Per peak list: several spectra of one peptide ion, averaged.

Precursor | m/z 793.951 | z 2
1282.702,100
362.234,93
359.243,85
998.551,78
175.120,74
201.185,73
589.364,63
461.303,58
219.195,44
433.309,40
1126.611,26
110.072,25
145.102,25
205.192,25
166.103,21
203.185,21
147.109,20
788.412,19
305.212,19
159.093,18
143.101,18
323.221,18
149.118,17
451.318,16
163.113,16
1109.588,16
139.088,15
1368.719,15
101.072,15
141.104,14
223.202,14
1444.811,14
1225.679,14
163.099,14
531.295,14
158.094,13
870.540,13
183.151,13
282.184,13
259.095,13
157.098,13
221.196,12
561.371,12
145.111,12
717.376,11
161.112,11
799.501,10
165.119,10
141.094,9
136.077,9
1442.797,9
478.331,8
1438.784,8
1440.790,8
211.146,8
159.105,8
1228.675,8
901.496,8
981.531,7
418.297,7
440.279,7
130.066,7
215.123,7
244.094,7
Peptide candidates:
* (itraq8)-GVQPIAWGDALR (prob. 99%)
Chemical formula: C65[13C]7H115N20[15N]O19; Calculated mass: 1585.8883 Da; Bond coverage: 9 of 11; Protein: Anaerobic glycerol-3-phosphate dehydrogenase subunit A (glpA, P0A9C0); Protein positions: 508-519; Species: Escherichia coli
Fragment annotation: 101.072 [imm. Q], 158.094 [y1-NH3], 159.093 [imm. W], 175.120 [y1], 183.151 [internal-PI-CO], 211.146 [internal-PI], 244.094 [internal-GDA], 282.184 [internal-PIA], 305.212 [intact tag], 359.243 [y3], 362.234 [b1], 433.309 [a2], 461.303 [b2], 531.295 [y5], 561.371 [a3], 589.364 [b3], 717.376 [y6], 788.412 [y7], 799.501 [b5], 870.540 [b6], 901.496 [y8], 981.531 [y9-NH3], 998.551 [y9], 1109.588 [y10-NH3], 1126.611 [y10], 1225.679 [y11], 1228.675 [b9]

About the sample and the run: The sample was sourced from Escherichia coli. Which fragmentation method? HCD.